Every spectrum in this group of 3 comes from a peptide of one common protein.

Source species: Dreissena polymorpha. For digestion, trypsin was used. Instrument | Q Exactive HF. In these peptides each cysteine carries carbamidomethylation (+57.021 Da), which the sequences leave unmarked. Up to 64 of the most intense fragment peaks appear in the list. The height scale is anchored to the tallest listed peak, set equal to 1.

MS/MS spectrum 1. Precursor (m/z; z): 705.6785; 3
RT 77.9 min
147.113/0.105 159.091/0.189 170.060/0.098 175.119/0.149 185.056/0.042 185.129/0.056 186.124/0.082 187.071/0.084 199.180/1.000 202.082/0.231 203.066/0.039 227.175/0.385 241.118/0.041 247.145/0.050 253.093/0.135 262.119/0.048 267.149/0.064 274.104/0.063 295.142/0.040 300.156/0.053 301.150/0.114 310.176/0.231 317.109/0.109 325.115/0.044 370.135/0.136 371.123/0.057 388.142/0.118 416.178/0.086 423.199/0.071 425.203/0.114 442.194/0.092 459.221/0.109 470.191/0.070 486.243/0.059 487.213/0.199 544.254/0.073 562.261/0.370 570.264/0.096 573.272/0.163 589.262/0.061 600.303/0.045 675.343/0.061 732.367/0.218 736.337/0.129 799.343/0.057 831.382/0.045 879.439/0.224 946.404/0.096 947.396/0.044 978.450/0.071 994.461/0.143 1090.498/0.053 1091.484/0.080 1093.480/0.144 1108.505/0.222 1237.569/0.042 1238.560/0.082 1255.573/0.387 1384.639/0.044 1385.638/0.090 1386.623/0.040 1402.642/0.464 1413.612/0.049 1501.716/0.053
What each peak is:
147.113	y1+ +K
310.176	y2+ +Y
425.203	y3+ +D
562.261	y4+ +H
675.343	y5+ +L
732.367	y6+ +G
879.439	y7+ +F
994.461	y8+ +D
1108.505	y9+ +N
1255.573	y10+ +F
1402.642	y11+ +F
1501.716	y12+ +V
227.175	b2+ +IL
544.254	y4-H2O+
1090.498	y9-H2O+
1091.484	y9-NH3+
1237.569	y10-H2O+
1384.639	y11-H2O+
199.180	a2+
185.056	int(DS-H2O)
185.129	int(LA)
187.071	int(AD)
202.082	int(SN)
203.066	int(DS)
247.145	int(VF)
253.093	int(HD)
262.119	int(FN)
267.149	int(FF-CO)
274.104	int(ADS)
295.142	int(FF)
300.156	int(LAD)
301.150	int(SNV)
317.109	int(DSN)
416.178	int(DSNV)
423.199	int(GLHD)
Possible sequences:
* ILADSNVFFNDFGLHDYK [99%]

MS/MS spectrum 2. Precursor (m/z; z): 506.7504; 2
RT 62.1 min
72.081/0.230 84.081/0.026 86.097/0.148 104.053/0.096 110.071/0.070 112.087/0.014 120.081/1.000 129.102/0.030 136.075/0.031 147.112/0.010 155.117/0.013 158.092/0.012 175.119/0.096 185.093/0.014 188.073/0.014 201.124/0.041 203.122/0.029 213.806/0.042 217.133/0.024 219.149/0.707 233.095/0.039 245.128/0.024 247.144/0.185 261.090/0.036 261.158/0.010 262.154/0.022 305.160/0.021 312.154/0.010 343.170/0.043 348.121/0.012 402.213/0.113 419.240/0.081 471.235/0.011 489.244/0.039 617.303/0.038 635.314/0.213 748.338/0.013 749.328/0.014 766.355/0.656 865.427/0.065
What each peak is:
175.119	y1+ +R
419.240	y3+ +PF
635.314	y5+ +ES
766.355	y6+ +M
865.427	y7+ +V
247.144	b2+ +FV
158.092	y1-NH3+
305.160	y2-NH3+
402.213	y3-NH3+
489.244	y4-NH3+
245.128	y4-NH3++
617.303	y5-H2O+
748.338	y6-H2O+
749.328	y6-NH3+
219.149	a2+
185.093	int(SP)
233.095	int(ME-CO)
261.090	int(ME)
348.121	int(MES)
72.081	imm. V
104.053	imm. M
112.087	imm. R-NH3
120.081	imm. F
Possible sequences:
* FVMESPFR [99%]

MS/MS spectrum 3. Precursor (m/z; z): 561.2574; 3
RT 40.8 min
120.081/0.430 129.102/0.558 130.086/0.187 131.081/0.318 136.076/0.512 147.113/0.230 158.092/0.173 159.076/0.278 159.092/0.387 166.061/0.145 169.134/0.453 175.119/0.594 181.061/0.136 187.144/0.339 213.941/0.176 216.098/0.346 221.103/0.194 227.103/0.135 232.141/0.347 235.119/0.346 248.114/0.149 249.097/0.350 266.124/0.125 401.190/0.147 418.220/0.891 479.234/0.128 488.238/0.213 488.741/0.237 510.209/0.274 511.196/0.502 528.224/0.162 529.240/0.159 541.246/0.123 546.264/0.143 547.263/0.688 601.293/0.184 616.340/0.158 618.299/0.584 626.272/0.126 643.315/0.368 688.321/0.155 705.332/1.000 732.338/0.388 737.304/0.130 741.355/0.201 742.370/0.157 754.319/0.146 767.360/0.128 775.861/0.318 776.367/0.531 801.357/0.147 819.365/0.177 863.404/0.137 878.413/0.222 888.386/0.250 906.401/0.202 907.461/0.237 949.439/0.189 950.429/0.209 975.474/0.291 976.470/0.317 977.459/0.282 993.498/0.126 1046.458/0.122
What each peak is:
175.119	y1+ +R
232.141	y2+ +G
418.220	y3+ +W
547.263	y4+ +E
618.299	y5+ +A
705.332	y6+ +S
776.367	y7+ +A
863.404	y8+ +S
950.429	y9+ +S
775.861	y14++
732.338	b6+
819.365	b7+ +S
906.401	b8+ +S
754.319	b14++
158.092	y1-NH3+
401.190	y3-NH3+
767.360	y14-NH3++
801.357	b7-H2O+
888.386	b8-H2O+
1046.458	b10-H2O+
131.081	int(SA-CO)
159.076	int(SA)
159.092	imm. W
Possible sequences:
* MSDRLESSASAEWGR [99%]

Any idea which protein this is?
Uncharacterized protein (DPMN_105037, A0A9D4HGB3).

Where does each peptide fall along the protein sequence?
MSDRLESSASAEWGR (349-363), ILADSNVFFNDFGLHDYK (602-619), FVMESPFR (845-852).

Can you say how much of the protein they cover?
Together they cover 41 out of 857 residues (5%).